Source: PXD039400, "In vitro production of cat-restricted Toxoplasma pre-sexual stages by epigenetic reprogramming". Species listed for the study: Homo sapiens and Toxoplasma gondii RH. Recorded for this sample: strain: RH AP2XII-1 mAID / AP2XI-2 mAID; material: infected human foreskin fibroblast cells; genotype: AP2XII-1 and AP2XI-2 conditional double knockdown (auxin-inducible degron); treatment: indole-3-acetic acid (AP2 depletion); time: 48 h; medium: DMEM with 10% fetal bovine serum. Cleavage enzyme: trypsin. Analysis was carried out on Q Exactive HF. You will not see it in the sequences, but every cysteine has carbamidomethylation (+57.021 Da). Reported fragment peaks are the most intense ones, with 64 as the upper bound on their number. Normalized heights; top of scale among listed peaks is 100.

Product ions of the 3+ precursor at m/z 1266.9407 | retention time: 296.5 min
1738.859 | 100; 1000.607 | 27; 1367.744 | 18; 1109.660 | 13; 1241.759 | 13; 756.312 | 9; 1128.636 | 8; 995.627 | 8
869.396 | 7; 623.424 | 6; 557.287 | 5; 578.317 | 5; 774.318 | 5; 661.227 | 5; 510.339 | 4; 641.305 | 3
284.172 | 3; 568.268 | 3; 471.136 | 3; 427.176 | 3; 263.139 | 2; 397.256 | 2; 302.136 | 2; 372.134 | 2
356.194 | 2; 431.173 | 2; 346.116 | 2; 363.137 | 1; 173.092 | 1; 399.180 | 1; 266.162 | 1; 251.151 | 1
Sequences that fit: {"TAEEDDLLQNLTEVESLCPNCEENGTTLLLLHK": "high, 90%"}
Formula: C159H260N42O61S2; Precursor error: +0.7 ppm; Intensity explained: 71%; Backbone bonds with an ion: 13 of 32; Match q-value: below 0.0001; From protein: ZPR1 zinc finger domain-containing protein (BN1205_069930, A0A125YM21); Protein positions: 27-59; Taxon: Toxoplasma gondii; Measured neutral mass: 3797.800 Da; Order not fixed by the main ion series: T1-A2, L8-C18, P19-C21, G25-L28, H32-K33
Peak labels: 173.092 = b2, 251.151 = int LH, 266.162 = y2-H2O, 284.172 = y2, 302.136 = b3, 356.194 = int LQN, 372.134 = int CPN, 397.256 = y3, 431.173 = b4, 510.339 = y4, 623.424 = y5, 661.227 = b6, 756.312 = b7-H2O, 774.318 = b7, 869.396 = b8-H2O, 995.627 = y9, 1109.660 = y10, 1367.744 = y12, 1738.859 = y15